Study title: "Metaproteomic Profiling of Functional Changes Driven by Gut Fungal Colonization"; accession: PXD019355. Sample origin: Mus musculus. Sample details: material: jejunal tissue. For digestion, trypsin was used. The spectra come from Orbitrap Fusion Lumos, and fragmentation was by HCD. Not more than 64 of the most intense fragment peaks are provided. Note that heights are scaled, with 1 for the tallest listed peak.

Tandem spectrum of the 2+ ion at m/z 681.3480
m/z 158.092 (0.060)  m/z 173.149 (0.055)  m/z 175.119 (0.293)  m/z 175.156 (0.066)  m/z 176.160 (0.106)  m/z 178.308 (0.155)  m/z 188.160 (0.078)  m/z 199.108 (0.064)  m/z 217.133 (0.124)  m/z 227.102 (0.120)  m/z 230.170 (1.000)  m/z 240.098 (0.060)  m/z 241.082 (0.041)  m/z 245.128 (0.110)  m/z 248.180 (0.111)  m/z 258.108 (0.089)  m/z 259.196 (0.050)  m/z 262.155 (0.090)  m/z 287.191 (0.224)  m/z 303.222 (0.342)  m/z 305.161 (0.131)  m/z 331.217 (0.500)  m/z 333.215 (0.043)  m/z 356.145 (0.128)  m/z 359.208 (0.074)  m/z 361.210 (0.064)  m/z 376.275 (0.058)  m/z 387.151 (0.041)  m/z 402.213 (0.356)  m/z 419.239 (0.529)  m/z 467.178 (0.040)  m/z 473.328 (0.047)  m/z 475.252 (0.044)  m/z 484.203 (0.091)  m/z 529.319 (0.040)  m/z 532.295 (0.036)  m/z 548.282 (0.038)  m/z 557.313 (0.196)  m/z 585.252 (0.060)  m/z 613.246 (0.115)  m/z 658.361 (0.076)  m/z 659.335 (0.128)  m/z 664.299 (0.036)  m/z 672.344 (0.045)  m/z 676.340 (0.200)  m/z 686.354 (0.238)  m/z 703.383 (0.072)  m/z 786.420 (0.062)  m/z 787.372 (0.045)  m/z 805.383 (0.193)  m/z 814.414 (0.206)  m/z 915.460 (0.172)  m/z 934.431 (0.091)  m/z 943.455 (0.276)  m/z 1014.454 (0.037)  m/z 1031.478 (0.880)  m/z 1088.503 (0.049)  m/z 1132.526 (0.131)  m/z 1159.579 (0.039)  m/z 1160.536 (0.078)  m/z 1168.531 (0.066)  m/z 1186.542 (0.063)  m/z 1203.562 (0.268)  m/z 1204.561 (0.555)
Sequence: [TMT6plex]-TPEEQEPFR
Conf.: 99%
PTMs: a TMT 6/10/11-plex tag on the N-terminus
Chemical formula: C57[13C]4H93N14[15N]O20
Calculated mass: 1360.6826 Da
Precursor mass error: -0.8 ppm
Intensity explained: 70%
Bond coverage: 7 of 8
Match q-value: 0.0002
From protein: Mucin-2 (Fcgbp, E9Q9C6)
Organism: Mus musculus
Neutral mass: 1360.681 Da
Peptide ends: one end was not made by the enzyme
Matched peaks: 175.119 y1, 419.239 y3, 548.282 y4, 676.340 y5, 805.383 y6, 934.431 y7, 1031.478 y8, 331.217 b1, 557.313 b3, 686.354 b4, 814.414 b5, 943.455 b6, 158.092 y1-NH3, 305.161 y2-NH3, 402.213 y3-NH3, 787.372 y6-H2O, 1014.454 y8-NH3, 303.222 a1, 529.319 a3, 658.361 a4, 786.420 a5, 915.460 a6, 672.344 parent-H2O++, 199.108 int. PE-CO, 217.133 int. PF-CO, 227.102 int. PE, 240.098 int. EQ-H2O, 245.128 int. PF, 258.108 int. EQ, 356.145 int. PEE, 387.151 int. EEQ, 484.203 int. PEEQ, 613.246 int. PEEQE, 230.170 cleaved tag